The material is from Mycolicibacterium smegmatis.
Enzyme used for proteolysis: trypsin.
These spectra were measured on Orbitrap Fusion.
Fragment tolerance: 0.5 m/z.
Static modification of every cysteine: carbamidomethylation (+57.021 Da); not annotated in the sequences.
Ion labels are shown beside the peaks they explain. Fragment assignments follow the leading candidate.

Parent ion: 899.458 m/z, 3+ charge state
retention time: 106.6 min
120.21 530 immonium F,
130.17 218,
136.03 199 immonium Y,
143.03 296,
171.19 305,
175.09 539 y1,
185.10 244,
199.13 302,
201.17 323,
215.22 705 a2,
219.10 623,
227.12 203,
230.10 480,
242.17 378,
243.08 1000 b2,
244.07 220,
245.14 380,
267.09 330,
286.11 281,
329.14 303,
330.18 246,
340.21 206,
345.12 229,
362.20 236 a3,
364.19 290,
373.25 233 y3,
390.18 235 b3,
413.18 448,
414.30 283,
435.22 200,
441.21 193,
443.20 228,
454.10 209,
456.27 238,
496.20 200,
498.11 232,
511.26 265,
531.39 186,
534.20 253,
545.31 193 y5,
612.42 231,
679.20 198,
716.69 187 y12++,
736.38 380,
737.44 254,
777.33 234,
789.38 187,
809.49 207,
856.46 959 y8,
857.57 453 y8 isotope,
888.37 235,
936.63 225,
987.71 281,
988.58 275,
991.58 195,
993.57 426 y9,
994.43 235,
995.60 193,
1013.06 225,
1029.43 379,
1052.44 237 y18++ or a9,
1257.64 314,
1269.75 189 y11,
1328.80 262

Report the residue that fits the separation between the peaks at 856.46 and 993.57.
The spacing of 137.11 matches histidine (H), whose residue mass is 137.06.

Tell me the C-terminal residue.
Arginine, i.e. R.

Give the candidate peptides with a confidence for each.
1. IEFFGDEIEALYYLHPLTGDVVR, probability 99%

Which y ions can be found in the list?
y1, y3, y5, y8, y9, y11 and y12.